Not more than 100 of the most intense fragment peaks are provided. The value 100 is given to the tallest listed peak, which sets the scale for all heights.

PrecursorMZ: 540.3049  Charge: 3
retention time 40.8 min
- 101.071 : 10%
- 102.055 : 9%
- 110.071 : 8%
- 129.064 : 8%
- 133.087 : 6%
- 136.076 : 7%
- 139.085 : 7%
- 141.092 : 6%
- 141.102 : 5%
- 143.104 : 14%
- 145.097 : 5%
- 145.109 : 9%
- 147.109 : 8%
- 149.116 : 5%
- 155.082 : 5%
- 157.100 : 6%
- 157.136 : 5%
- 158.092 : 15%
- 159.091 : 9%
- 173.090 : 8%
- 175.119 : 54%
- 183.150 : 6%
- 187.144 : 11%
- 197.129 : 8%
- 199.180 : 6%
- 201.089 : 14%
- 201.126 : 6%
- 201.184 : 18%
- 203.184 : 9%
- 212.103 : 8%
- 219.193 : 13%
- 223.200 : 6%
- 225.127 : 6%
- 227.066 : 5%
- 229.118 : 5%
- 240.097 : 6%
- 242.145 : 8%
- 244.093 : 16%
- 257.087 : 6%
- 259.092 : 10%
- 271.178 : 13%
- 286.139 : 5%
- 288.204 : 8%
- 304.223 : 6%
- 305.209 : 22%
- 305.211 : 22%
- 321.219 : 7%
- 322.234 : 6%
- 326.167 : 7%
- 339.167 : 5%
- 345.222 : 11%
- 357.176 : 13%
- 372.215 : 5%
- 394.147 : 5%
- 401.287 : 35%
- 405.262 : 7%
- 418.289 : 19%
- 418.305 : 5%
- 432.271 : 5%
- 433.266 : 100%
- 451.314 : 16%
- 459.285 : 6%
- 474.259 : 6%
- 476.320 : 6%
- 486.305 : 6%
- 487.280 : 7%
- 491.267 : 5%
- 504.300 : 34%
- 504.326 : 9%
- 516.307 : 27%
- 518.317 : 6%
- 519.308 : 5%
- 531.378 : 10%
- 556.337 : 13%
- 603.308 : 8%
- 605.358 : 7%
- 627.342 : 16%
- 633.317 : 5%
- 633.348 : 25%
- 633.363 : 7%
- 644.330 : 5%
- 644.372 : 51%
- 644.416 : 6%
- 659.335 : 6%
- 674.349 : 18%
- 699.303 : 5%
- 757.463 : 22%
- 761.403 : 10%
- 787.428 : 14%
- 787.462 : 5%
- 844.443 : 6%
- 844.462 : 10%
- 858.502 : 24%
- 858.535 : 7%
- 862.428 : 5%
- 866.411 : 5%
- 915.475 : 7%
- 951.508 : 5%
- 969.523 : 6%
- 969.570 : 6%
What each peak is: 175.119 -> y1, 288.204 -> y2, 401.287 -> y3, 516.307 -> y4, 644.372 -> y5, 757.463 -> y6, 858.502 -> y7, 433.266 -> b1, 504.300 -> b2, 633.348 -> b3, 761.403 -> b4, 158.092 -> y1-NH3, 271.178 -> y2-NH3, 627.342 -> y5-NH3, 969.523 -> y8-NH3, 486.305 -> b2-H2O, 487.280 -> b2-NH3, 844.443 -> b5-H2O, 476.320 -> a2, 605.358 -> a3, 229.118 -> internal-DI, 244.093 -> internal-QD, 357.176 -> internal-LQD, 101.071 -> immonium Q, 102.055 -> immonium E, 305.211 -> whole tag
Candidates:
1) (+304.21)-QAEQTLQDILR | 0.99
Theoretical neutral mass: 1617.8993 Da
Precursor mass error: -4.0 ppm
Explained intensity: 48%
Backbone bonds with an ion: 10 of 10
Source protein: Laminin subunit gamma 2 (LAMC2, A0ABI7WG98)
Precursor neutral mass: 1617.893 Da
Order not fixed by the main ion series: none

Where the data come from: Sample source (organism): Felis catus. Recorded for this sample: time: 7 days post-infection. The proteins had been digested by trypsin. MS used: TripleTOF 5600.